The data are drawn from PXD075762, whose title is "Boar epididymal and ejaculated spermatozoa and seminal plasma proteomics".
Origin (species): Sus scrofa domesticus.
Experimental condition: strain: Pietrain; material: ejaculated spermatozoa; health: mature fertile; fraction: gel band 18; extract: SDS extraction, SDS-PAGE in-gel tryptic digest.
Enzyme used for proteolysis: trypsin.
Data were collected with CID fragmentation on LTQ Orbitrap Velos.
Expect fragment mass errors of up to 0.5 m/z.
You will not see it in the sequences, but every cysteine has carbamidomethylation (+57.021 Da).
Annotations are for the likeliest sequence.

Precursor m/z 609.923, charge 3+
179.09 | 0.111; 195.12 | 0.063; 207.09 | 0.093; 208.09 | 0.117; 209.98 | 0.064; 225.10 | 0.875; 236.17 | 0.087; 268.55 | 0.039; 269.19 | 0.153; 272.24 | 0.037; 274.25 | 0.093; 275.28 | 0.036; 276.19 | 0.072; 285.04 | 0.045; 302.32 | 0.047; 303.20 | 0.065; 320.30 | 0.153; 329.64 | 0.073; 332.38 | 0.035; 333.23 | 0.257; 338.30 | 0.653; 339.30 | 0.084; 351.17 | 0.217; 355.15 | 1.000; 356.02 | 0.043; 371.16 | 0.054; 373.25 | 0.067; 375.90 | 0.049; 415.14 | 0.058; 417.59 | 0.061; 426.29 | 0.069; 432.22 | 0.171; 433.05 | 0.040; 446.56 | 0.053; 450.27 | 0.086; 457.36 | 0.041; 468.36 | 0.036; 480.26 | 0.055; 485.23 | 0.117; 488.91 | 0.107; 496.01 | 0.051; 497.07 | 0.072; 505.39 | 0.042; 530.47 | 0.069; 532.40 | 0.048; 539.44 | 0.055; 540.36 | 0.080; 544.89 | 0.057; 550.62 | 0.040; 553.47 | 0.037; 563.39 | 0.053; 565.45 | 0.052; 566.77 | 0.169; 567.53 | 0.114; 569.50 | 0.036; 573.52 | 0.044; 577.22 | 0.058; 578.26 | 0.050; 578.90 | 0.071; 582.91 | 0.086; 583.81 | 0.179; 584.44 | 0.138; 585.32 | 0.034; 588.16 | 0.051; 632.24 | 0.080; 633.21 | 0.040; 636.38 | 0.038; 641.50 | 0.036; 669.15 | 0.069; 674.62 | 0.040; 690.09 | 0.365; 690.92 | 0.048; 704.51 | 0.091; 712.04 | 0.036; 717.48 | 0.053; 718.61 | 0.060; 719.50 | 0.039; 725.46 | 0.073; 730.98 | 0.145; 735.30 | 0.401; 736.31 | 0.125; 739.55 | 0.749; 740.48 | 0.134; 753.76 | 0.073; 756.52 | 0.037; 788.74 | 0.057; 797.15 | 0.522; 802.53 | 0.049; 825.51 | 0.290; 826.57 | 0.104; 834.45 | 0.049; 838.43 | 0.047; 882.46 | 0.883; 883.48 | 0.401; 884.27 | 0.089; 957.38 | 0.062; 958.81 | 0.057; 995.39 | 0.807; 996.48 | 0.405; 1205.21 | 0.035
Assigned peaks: 739.55 -> b(12)^2, 797.15 -> b(13)^2, 690.09 -> b(11)^2, 825.51 -> b(14)^2, 333.23 -> y(3)-18, 351.17 -> y(3), 432.22 -> b(7)^2 or y(4)-18, 179.09 -> y(1), 488.91 -> b(8)^2, 236.17 -> y(2), 450.27 -> y(4), 539.44 -> b(9)^2, 636.38 -> y(5)
Matches:
* HHCQGKDLTDWVDGC [99%]
Chemical formula: C75H110N24O26S2
Matched intensity: 22%
Termini: one end was not made by the enzyme
Residues whose order the peaks leave open: H1-L8